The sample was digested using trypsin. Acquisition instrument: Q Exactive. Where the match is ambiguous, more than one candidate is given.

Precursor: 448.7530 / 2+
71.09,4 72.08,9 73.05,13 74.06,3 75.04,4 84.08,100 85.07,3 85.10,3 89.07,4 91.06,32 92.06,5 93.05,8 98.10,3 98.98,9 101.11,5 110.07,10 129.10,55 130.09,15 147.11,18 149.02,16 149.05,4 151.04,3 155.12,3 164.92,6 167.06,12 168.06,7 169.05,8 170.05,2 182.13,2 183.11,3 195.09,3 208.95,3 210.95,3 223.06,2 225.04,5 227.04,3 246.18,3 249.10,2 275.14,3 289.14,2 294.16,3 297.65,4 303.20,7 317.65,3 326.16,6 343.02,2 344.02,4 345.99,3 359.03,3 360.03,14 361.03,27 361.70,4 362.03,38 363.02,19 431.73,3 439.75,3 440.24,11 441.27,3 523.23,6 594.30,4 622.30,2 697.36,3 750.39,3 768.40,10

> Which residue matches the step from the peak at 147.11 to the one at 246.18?
The gap amounts to 99.07; the matching residue is valine (V) at residue mass 99.07.

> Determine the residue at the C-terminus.
Lysine, i.e. K.

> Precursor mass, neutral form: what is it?
In daltons, 895.491, from (m/z − 1.00728) × 2.

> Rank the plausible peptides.
KAQEHGVK
Confidence: firm
Next best: n/a

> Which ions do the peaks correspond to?
84.08: immonium K-NH3, 129.10: y1-H2O, 147.11: y1, 130.09: y1-NH3, 440.24: precursor-NH3^2, 768.40: y7, 110.07: immonium H, 72.08: immonium V, 303.20: y3, 326.16: b6^2, 101.11: a1, 594.30: b5, 297.65: b5^2, 246.18: y2, 750.39: b7, 317.65: b6-NH3^2, 439.75: precursor-H2O^2, 697.36: y6, 294.16: int(HGV), 183.11: b2-NH3, 289.14: b5-NH3^2, 182.13: b2-H2O

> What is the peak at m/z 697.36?
Assignment for m/z 697.36: y6, i.e. the last 6 residues (QEHGVK), charge 1+.

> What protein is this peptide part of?
Small ribosomal subunit protein uS11 (rpsK, A0QSL6), residues 82 to 89.

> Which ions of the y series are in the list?
y1, y2, y3, y6 and y7.

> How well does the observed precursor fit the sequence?
m/z (calc) = 448.7511; error = +4.3 ppm.